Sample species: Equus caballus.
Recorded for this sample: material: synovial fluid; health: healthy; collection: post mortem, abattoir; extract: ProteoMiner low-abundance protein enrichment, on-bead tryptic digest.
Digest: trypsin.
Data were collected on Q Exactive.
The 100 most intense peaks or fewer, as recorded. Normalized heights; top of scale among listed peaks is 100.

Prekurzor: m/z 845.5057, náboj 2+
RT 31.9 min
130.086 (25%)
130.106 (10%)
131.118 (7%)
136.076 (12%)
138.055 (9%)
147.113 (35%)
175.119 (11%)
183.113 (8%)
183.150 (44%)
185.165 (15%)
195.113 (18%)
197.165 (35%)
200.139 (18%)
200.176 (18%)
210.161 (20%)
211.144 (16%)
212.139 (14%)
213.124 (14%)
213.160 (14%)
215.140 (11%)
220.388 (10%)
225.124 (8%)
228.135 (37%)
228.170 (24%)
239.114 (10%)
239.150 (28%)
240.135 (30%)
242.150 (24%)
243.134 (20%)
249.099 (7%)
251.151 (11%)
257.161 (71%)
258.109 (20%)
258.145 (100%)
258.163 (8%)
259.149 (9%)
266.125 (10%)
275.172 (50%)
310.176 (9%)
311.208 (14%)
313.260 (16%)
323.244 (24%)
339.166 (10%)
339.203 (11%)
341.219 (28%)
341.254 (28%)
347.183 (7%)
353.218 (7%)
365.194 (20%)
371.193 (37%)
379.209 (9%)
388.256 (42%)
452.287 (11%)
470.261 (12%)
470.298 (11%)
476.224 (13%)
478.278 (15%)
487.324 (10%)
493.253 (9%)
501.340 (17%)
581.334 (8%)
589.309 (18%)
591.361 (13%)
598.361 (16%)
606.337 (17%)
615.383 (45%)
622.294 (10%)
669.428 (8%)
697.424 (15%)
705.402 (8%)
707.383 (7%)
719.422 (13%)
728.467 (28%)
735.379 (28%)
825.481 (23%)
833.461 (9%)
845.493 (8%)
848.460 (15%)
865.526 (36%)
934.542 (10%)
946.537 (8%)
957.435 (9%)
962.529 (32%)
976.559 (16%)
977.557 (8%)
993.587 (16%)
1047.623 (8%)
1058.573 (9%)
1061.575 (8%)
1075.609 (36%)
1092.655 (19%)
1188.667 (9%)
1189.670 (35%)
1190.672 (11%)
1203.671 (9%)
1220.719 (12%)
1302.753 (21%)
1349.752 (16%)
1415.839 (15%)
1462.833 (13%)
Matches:
1. KVIEQVQHINLLQK 0.99
Mods: none; Molecular formula: C76H132N22O21; Explained intensity: 65%; Protein match: Fibrinogen alpha chain (FGA, A0A3Q2HTG2); Taxon: Equus caballus; Neutral mass: 1688.997 Da; Residues whose order the peaks leave open: K1-V2
Assigned peaks:
130.086	y(1)-NH3
147.113	y(1)
185.165	internal-VI-CO
200.139	internal-QV-CO
200.176	a(2)
210.161	b(2)-H2O
211.144	b(2)-NH3
213.160	internal-VI
215.140	internal-IE-CO
225.124	internal-IE-H2O
228.135	internal-QV
228.170	b(2)
242.150	internal-LQ
243.134	internal-IE
251.151	internal-HI
257.161	y(2)-H2O
258.109	internal-EQ
258.145	y(2)-NH3
258.163	y(2)-H2O iso1
259.149	y(2)-NH3 iso1
266.125	internal-QH
275.172	y(2)
313.260	a(3)
323.244	b(3)-H2O
341.219	internal-INL
341.254	b(3)
365.194	internal-VQH
371.193	internal-IEQ
379.209	internal-QHI
388.256	y(3)
452.287	b(4)-H2O
470.261	internal-VIEQ
470.298	b(4)
478.278	internal-VQHI
493.253	internal-QVQH
501.340	y(4)
581.334	b(5)-NH3
598.361	b(5)
615.383	y(5)
669.428	a(6)
697.424	b(6)
728.467	y(6)
825.481	b(7)
865.526	y(7)
976.559	y(8)-NH3
977.557	y(8)-NH3 iso1
993.587	y(8)
1092.655	y(9)
1189.670	b(10)
1190.672	b(10) iso1
1220.719	y(10)
1302.753	b(11)
1349.752	y(11)
1415.839	b(12)
1462.833	y(12)